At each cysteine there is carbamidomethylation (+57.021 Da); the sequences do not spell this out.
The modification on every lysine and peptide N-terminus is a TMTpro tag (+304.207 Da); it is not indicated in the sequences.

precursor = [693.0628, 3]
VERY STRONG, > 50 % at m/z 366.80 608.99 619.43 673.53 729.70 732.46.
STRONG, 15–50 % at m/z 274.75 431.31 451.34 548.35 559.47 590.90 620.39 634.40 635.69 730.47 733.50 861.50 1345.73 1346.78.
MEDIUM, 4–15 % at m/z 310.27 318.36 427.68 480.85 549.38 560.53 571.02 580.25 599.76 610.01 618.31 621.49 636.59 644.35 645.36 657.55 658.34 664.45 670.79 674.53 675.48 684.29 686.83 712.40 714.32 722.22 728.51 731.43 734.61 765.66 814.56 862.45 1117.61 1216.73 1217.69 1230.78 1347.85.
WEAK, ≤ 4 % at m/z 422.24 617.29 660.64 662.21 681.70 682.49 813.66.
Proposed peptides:
* LSEPGTDLVEPSPK [99%]
Molecular formula: C80[13C]14H155N17[15N]4O30 | Theoretical neutral mass: 2076.1600 Da | Bonds covered: 8 of 13 | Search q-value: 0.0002 | Species: Homo sapiens | Precursor neutral mass: 2076.167 Da
Assigned peaks: 451.34 y1 | 548.35 y2 | 274.75 y2++ | 318.36 y3++ | 732.46 y4 | 366.80 y4++ | 861.50 y5 | 431.31 y5++ | 480.85 y6++ | 645.36 y9++ | 634.40 b3 | 1117.61 b8 | 559.47 b8++ | 1216.73 b9 | 608.99 b9++ | 1345.73 b10 | 673.53 b10++ | 765.66 b12++ | 618.31 y3-NH3 | 664.45 b10-H2O++ | 549.38 y2 M+1 | 733.50 y4 M+1 | 862.45 y5 M+1 | 1217.69 b9 M+1

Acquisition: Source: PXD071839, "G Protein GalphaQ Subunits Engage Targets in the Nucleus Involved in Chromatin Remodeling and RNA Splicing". The sample was sourced from Homo sapiens. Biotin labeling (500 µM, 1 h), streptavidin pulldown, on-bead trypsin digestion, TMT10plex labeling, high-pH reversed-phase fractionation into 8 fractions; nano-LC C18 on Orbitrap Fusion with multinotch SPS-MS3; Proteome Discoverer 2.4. Sample conditions: strain: HEK293A; material: cells; extract: streptavidin pulldown of biotinylated proteins; multiplexed conditions: Galphaq(Q209L)-TurboID, Galphaq(wild type)-TurboID, TurboID-CaaX control. Digestion protease: trypsin. Instrument and fragmentation method: Orbitrap Fusion, CID. Fragment m/z values are accurate only to about 0.5.